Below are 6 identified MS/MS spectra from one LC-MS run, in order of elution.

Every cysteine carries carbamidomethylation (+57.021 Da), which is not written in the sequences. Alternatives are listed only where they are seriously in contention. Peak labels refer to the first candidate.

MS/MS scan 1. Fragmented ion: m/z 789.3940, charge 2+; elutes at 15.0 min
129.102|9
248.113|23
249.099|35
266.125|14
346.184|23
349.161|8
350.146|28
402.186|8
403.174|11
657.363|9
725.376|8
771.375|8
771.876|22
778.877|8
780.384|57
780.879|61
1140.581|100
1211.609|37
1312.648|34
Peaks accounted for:
346.18: y3 +NGR
1140.58: y10
1211.61: y11 +A
1312.65: y12 +T
725.38: y13²⁺ +H
266.13: b2 +QH
248.11: b2-H2O
249.10: b2-NH3
349.16: b3-H2O
350.15: b3-NH3
780.38: p-H2O²⁺
780.88: p-NH3²⁺
First choice: QHTAPVQQVQDNGR
Estimated confidence: 90%
Lower-ranked matches: nothing close
Modifications: none | Monoisotopic mass: 1576.7706 Da | Cleavages seen: 5 of 13 | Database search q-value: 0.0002 | Measured neutral mass: 1576.773 Da

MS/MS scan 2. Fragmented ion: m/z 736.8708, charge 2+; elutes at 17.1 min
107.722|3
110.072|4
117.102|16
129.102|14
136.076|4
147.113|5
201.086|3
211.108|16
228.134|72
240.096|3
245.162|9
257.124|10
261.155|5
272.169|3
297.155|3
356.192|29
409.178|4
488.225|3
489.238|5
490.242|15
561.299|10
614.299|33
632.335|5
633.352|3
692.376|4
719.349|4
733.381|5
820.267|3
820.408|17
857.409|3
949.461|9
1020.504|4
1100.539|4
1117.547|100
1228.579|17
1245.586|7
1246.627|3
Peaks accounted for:
147.11: y1 +K
261.16: y2 +N
561.30: y5 +SNV
632.34: y6 +A
733.38: y7 +T
820.41: y8 +S
949.46: y9 +E
1117.55: y11 +PA
228.13: b2 +VQ
356.19: b3 +Q
129.10: y1-H2O
1228.58: y12-NH3
614.30: y12-H2O²⁺
211.11: b2-NH3
201.09: internal-AE
257.12: internal-QQ
297.16: internal-QPA
First choice: VQQPAESTASNVNK
Estimated confidence: 99%
Lower-ranked matches: nothing close
Modifications: none | Monoisotopic mass: 1471.7267 Da | Cleavages seen: 9 of 13 | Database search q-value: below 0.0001 | Measured neutral mass: 1471.727 Da

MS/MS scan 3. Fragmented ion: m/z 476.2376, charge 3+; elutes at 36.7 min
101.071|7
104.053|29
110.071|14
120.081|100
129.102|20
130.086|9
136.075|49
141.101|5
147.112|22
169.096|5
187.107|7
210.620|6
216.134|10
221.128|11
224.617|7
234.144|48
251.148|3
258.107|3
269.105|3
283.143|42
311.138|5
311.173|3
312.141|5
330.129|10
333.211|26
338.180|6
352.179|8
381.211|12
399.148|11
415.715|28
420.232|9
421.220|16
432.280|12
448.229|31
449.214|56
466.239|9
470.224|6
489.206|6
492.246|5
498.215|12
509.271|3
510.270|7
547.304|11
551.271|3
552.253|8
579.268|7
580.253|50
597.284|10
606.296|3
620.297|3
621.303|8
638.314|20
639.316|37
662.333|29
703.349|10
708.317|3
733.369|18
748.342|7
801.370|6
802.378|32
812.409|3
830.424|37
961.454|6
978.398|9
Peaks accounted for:
147.11: y1 +K
234.14: y2 +S
333.21: y3 +V
432.28: y4 +V
547.30: y5 +D
662.33: y6 +D
733.37: y7 +A
830.42: y8 +P
415.72: y8²⁺
961.45: y9 +M
466.24: b4
597.28: b5 +M
498.22: b9²⁺
129.10: y1-H2O
130.09: y1-NH3
216.13: y2-H2O
812.41: y8-H2O
311.17: b3-H2O
448.23: b4-H2O
449.21: b4-NH3
224.62: b4-H2O²⁺
579.27: b5-H2O
580.25: b5-NH3
748.34: b7-NH3
978.40: b9-NH3
489.21: b9-H2O²⁺
101.07: a1
141.10: internal-PA-CO
169.10: internal-PA
187.11: internal-VS
251.15: internal-LH
269.11: internal-HM
330.13: internal-DDV
338.18: internal-SLH
399.15: internal-PADD
104.05: immonium M
110.07: immonium H
First choice: QSLHMPADDVVSK
Estimated confidence: 99%
Lower-ranked matches: nothing close
Modifications: none | Monoisotopic mass: 1425.6922 Da | Cleavages seen: 9 of 12 | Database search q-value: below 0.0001 | Measured neutral mass: 1425.691 Da
Apparently also in the isolation window: FYEQFSK (2+, m/z 474.73): b2 311.14, y3 381.21, y4 509.27, y5 638.31, y6 801.37

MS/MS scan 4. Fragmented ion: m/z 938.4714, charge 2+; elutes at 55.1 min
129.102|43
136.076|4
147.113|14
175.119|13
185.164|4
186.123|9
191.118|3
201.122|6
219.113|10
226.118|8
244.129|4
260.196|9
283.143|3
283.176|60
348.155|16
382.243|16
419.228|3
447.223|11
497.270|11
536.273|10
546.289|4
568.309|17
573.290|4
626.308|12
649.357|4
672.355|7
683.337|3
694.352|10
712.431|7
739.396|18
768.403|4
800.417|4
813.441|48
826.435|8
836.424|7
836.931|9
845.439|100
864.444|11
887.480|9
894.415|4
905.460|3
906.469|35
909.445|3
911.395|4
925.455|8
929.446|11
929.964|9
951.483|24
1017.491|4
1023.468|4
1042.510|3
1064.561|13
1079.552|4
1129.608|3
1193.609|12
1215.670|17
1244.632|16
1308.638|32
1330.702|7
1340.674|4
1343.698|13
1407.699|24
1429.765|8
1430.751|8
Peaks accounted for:
147.11: y1 +K
260.20: y2 +L
536.27: y4 +M(+15.99)E
649.36: y5 +I
864.44: y7 +SQ
951.48: y8 +S
1064.56: y9 +L
1193.61: y10 +E
1308.64: y11 +D
1407.70: y12 +V
768.40: y13²⁺ +K
845.44: y15²⁺ +PG
568.31: b6
683.34: b7 +D
925.46: b9 +EL
1340.67: b13
129.10: y1-H2O
887.48: y8-CH4SO
1129.61: y10-CH4SO
1244.63: y11-CH4SO
1343.70: y12-CH4SO
813.44: y15-CH4SO²⁺
836.42: y15-H2O²⁺
836.93: y15-NH3²⁺
906.47: p-CH4SO²⁺
929.96: p-NH3²⁺
283.18: internal-PGK
382.24: internal-PGKV
497.27: internal-PGKVD
First choice: GEPGKVDELSSQIM(+15.99)ELK
Estimated confidence: 99%
Lower-ranked matches: nothing close
Modifications: oxidation on M14 | Monoisotopic mass: 1874.9295 Da | Cleavages seen: 12 of 16 | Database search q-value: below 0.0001 | Measured neutral mass: 1874.928 Da

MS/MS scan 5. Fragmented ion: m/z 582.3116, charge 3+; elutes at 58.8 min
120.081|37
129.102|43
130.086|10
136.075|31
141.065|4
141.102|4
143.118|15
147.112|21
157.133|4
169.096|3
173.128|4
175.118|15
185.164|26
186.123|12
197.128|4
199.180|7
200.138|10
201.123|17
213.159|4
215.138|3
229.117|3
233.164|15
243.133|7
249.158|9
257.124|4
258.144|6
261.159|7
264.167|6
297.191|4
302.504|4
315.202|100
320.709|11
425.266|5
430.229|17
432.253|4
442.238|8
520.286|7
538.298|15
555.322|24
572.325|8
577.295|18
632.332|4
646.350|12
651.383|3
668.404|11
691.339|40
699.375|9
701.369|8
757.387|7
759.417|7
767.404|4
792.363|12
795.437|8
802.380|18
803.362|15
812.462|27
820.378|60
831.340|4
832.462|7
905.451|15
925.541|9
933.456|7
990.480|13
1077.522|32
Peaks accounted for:
147.11: y1 +K
315.20: y3 +PA
430.23: y4 +D
577.30: y5 +F
691.34: y6 +N
820.38: y7 +E
933.46: y8 +I
990.48: y9 +G
1077.52: y10 +S
186.12: b2 +GK
442.24: b4 +QQ
555.32: b5 +L
668.40: b6 +I
812.46: b8 +SG
925.54: b9 +I
129.10: y1-H2O
130.09: y1-NH3
200.14: y2-H2O
201.12: y2-NH3
297.19: y3-H2O
803.36: y7-NH3
169.10: b2-NH3
538.30: b5-NH3
651.38: b6-NH3
795.44: b8-NH3
215.14: internal-IE-CO
243.13: internal-IE
257.12: internal-QQ
258.14: internal-ISG
120.08: immonium F
First choice: GKQQLISGIENFDPAK
Estimated confidence: 99%
Lower-ranked matches: nothing close
Modifications: none | Monoisotopic mass: 1743.9155 Da | Cleavages seen: 12 of 15 | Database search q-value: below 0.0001 | Measured neutral mass: 1743.913 Da

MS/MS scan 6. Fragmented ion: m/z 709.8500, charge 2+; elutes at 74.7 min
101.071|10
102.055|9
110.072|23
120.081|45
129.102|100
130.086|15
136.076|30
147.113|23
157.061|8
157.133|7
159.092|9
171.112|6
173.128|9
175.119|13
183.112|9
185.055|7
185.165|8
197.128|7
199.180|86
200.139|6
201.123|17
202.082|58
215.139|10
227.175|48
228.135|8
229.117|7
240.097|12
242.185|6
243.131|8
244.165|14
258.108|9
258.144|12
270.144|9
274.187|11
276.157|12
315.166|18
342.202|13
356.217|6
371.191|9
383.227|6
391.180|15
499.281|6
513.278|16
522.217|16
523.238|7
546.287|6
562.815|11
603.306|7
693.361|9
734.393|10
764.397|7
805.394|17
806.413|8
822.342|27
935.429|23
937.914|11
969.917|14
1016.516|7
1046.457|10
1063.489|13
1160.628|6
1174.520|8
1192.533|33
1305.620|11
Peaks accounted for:
147.11: y1 +K
276.16: y2 +E
391.18: y3 +D
522.22: y4 +M
822.34: y6 +NW
935.43: y7 +L
1063.49: y8 +Q
1192.53: y9 +E
1305.62: y10 +L
227.18: b2 +IL
356.22: b3 +E
129.10: y1-H2O
130.09: y1-NH3
258.14: y2-H2O
1046.46: y8-NH3
523.24: y8-H2O²⁺
1174.52: y9-H2O
199.18: a2
371.19: internal-LEQ
101.07: immonium Q
102.06: immonium E
159.09: immonium W
First choice: ILEQLNWMDEK
Estimated confidence: 99%
Lower-ranked matches: nothing close
Modifications: none | Monoisotopic mass: 1417.6912 Da | Cleavages seen: 9 of 10 | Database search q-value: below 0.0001 | Measured neutral mass: 1417.685 Da

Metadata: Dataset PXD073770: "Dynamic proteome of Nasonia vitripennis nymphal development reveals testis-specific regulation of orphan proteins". The material is from Nasonia vitripennis. The protease here was trypsin. MS/MS acquired on Q Exactive HF.